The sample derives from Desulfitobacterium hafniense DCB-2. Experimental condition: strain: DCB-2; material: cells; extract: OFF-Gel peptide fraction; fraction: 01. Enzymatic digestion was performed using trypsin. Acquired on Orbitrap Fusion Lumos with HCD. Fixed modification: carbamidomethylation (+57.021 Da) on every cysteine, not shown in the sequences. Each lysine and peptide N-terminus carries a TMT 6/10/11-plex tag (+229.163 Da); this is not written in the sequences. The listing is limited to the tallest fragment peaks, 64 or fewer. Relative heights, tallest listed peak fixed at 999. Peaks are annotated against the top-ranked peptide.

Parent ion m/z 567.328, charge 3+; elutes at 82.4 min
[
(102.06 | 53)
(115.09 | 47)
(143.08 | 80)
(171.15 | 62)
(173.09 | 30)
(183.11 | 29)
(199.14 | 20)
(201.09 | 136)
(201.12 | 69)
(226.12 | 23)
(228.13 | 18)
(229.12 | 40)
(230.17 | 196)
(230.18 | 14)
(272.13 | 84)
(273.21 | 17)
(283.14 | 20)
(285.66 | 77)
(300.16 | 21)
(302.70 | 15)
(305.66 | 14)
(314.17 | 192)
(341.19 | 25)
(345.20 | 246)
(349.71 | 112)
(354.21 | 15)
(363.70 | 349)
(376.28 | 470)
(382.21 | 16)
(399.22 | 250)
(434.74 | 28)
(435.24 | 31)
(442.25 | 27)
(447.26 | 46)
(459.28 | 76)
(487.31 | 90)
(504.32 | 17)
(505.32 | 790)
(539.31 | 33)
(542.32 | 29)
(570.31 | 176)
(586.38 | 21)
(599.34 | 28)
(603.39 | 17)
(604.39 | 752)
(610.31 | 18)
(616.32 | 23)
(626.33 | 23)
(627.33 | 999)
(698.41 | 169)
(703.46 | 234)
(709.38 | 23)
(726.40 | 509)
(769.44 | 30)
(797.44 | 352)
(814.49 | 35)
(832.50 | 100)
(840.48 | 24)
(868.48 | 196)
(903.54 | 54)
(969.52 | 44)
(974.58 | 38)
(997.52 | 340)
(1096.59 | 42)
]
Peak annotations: y1+ = 376.28; y2+ = 505.32; y3+ = 604.39; y3++ = 302.70; y4+ = 703.46; y5+ = 832.50; y6+ = 903.54; y7+ = 974.58; b1+ = 345.20; b2+ = 442.25; b3+ = 570.31; b4+ = 627.33; b5+ = 726.40; b6+ = 797.44; b7+ = 868.48; b8+ = 997.52; b9+ = 1096.59; y2-H2O+ = 487.31; y3-H2O+ = 586.38; y5-H2O+ = 814.49; b4-NH3+ = 610.31; b5-NH3+ = 709.38; a3+ = 542.32; a4+ = 599.34; a5+ = 698.41; a6+ = 769.44; a7+ = 840.48; a8+ = 969.52; internal AA-CO = 115.09; internal AA = 143.08; internal VV-CO = 171.15; internal AQ[+0.9840]-CO = 173.09; internal VV = 199.14; internal AQ[+0.9840] = 201.09; internal Q[+0.9840]V-CO = 201.12; internal PQ = 226.12; internal GVA = 228.13; internal Q[+0.9840]V = 229.12; internal AAQ[+0.9840] = 272.13; internal PQG = 283.14; internal AQ[+0.9840]V = 300.16; internal PQGV = 382.21; internal AQ[+0.9840]VV = 399.22; imm(E) = 102.06; cleaved tag = 230.17
Best candidate: DPQGVAAQ[+0.9840]VVEK
Posterior probability: 99%
Modifications: deamidation on Q8; Bond coverage: 11 of 11; Source protein: Electron transfer flavoprotein small subunit (Dhaf_2776, B8FX81)